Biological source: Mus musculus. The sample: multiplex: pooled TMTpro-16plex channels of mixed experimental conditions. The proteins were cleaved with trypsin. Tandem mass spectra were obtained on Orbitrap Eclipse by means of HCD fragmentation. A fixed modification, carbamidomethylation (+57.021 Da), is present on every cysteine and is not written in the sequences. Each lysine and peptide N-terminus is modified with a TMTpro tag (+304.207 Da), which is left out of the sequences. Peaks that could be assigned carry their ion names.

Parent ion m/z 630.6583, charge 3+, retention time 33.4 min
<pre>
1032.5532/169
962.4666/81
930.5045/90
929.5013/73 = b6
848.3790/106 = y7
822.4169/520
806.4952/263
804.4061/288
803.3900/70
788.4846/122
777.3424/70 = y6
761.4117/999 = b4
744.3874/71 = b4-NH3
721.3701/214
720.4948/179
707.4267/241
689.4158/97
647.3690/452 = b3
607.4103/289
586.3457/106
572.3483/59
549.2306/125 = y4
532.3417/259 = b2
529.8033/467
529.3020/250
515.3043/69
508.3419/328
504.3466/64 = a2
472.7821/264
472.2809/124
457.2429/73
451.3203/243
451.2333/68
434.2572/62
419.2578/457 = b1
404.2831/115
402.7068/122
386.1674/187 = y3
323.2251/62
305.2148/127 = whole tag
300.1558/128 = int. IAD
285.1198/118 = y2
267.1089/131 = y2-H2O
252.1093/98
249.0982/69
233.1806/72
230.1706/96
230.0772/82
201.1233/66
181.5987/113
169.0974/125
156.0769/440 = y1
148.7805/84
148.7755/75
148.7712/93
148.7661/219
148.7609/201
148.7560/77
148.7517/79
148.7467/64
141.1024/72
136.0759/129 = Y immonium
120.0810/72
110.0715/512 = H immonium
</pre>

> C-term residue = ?
Histidine, written H.

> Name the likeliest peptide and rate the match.
NIDNPAIADIYTEH
Assignment confidence: firm